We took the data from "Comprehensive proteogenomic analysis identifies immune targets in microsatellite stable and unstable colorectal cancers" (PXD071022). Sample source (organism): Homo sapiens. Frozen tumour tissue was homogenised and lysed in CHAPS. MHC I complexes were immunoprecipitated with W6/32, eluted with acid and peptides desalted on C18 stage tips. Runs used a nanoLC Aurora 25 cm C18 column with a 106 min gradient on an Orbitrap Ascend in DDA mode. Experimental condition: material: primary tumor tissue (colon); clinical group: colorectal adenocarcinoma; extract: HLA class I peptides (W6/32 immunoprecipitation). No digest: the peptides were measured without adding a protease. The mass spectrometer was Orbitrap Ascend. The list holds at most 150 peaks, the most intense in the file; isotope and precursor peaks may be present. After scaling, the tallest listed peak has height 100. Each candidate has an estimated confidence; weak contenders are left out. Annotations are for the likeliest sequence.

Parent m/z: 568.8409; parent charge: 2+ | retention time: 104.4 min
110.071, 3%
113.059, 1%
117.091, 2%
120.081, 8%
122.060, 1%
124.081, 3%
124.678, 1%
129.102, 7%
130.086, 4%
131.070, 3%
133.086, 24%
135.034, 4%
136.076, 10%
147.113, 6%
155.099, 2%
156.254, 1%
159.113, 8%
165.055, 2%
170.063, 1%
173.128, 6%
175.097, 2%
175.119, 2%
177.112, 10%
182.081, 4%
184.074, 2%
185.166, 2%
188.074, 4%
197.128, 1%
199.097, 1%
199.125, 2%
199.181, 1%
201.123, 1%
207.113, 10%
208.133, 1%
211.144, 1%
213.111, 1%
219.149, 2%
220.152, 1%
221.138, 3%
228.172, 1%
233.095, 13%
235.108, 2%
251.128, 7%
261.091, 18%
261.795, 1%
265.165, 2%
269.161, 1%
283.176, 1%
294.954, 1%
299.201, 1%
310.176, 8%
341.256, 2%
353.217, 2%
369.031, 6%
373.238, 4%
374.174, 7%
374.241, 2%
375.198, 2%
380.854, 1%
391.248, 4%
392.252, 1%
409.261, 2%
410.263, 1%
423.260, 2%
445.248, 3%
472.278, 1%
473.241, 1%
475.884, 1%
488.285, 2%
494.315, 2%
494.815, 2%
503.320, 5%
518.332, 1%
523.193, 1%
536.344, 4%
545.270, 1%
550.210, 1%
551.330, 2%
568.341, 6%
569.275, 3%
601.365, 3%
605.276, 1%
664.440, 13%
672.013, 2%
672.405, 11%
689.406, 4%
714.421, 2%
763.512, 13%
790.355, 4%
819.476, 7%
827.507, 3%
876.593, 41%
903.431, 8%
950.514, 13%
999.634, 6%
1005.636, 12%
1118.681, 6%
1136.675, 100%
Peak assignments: 1136.68 = parent | 876.59 = y7 | 261.09 = b2 | 664.44 = y5 | 763.51 = y6 | 233.10 = a2 | 1005.64 = y8 | 136.08 = Y immonium | 310.18 = y2 | 374.17 = b3 | 129.10 = y1-H2O | 147.11 = y1 | 503.32 = y8 2+ | 130.09 = y1-NH3 | 536.34 = y4 | 445.25 = a4 | 827.51 = b7 | 714.42 = b6 | 423.26 = y3 | 494.32 = y8-H2O 2+ | 341.26 = internal-LVK | 473.24 = b4 | 518.33 = y4-H2O
Call: MELVKIIYK - 99%
Theoretical neutral mass: 1135.6675 Da
Error: -0.2 ppm
Share of listed intensity explained: 52%
Bonds covered: 8 of 8
From protein: Endoribonuclease LACTB2 (LACTB2, Q53H82)
Taxon: Homo sapiens
Neutral mass: 1135.667 Da
Probable second peptide in the scan: SVMFAILAER (2+), giving 175.12 = y1 | 375.20 = y3 | 488.29 = y4 | 601.37 = y5 | 672.41 = y6 | 819.48 = y7 | 950.51 = y8